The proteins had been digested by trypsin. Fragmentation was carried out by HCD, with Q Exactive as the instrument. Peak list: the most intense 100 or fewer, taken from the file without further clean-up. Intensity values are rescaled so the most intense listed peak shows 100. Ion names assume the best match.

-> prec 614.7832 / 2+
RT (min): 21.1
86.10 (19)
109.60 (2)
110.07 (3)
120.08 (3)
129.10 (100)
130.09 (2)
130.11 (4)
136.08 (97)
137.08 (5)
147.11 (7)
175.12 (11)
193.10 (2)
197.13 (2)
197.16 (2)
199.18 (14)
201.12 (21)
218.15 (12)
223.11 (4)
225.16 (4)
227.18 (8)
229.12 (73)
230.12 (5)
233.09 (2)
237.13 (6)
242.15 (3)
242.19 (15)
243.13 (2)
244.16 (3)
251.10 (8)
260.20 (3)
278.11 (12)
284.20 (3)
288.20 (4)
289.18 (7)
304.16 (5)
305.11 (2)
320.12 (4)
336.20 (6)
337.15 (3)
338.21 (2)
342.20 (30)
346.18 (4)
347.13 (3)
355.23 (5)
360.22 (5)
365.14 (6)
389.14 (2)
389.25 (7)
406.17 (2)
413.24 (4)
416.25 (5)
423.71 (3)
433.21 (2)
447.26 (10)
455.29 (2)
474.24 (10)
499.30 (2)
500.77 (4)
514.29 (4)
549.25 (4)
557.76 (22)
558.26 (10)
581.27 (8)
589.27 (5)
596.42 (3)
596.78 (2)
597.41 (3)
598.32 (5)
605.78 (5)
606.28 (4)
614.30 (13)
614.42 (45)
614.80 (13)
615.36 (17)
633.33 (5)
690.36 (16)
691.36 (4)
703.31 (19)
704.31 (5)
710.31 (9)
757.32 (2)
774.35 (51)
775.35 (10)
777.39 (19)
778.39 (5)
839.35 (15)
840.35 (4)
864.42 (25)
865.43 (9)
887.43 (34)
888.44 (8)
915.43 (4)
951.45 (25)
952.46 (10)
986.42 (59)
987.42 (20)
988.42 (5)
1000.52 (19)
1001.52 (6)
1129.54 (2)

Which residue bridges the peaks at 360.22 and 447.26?
With a residue mass of 87.03, serine (S) matches the gap of 87.04.

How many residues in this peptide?
13 residues.

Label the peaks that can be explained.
[(129.10, "y1-H2O"), (136.08, "Y immonium"), (864.42, "y9"), (951.45, "y10"), (557.76, "y11++"), (201.12, "y2-NH3"), (777.39, "y8"), (690.36, "y7"), (278.11, "b3"), (218.15, "y2"), (447.26, "y5"), (952.46, "y10 13C"), (558.26, "y11++ 13C"), (865.43, "y9 13C"), (147.11, "y1"), (289.18, "y3"), (365.14, "b4"), (633.33, "y6"), (605.78, "prec-H2O++"), (137.08, "Y immonium 13C"), (778.39, "y8 13C"), (360.22, "y4"), (130.11, "y1-H2O 13C"), (691.36, "y7 13C"), (549.25, "y11-NH3++"), (606.28, "prec-H2O++ 13C"), (347.13, "b4-H2O"), (337.15, "a4"), (423.71, "y9-H2O++"), (130.09, "y1-NH3")]

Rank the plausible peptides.
1. GGYSSSGWSAAAK, 0.99
Likely also present: VEIIANDQGNR, 2+, precursor 614.82. Ions: y1 175.12, b2 229.12, b3 342.20, y3 346.18, b4 455.29, y4 474.24, y5 589.27, y6 703.31, y7 774.35, y8 887.43, y9 1000.52